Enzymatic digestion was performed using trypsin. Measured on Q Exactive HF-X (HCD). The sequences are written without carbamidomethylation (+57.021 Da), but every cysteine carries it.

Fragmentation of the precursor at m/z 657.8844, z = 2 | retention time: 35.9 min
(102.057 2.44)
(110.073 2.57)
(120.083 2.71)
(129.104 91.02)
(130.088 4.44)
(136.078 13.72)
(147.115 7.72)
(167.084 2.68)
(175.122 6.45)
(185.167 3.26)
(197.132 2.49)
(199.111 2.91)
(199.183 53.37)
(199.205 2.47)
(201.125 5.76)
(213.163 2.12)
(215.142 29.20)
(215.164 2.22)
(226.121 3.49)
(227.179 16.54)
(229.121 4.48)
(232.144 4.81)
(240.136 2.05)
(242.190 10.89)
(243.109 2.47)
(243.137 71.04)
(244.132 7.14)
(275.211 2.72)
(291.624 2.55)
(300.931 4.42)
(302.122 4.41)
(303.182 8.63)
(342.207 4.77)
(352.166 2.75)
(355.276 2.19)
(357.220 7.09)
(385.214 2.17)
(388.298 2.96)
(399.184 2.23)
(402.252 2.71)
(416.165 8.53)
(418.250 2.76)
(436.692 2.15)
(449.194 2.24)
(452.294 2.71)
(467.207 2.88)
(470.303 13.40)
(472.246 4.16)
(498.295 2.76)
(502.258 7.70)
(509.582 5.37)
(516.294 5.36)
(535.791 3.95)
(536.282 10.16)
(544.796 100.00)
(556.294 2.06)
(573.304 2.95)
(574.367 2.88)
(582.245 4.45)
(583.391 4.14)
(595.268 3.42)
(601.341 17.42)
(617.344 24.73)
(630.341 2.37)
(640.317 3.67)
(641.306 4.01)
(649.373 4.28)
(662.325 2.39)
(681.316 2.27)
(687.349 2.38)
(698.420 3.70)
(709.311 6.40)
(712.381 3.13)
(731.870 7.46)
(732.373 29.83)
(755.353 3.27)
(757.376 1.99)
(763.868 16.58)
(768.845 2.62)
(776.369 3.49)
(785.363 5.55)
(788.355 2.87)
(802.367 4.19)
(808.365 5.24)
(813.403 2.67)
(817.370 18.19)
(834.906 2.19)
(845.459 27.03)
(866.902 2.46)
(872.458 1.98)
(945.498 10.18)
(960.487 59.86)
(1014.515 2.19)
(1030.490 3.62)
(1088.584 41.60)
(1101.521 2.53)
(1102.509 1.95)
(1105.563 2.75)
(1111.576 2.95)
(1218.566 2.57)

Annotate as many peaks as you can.
y1 175.122
a2 199.183
int. DL-CO 201.125
b2 227.179
int. DL 229.121
y2 232.144
int. IK 242.190
int. KD 244.132
y3 303.182
b3 355.276
int. IKD 357.220
y4 402.252
b4-H2O 452.294
b4 470.303
int. KDLD 472.246
y5 516.294
y10-H2O^2 535.791
y10-NH3^2 536.282
y10^2 544.796
b5 583.391
y11^2 601.341
y6 617.344
precursor-NH3^2 649.373
b6 698.420
y7 732.373
y8 845.459
y9 960.487
y10 1088.584

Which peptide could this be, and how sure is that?
IIKDLDTNVAGR
How sure: very high

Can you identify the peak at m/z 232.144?
You are looking at y2 at m/z 232.144, which corresponds to the last 2 residues (GR), charge 1+.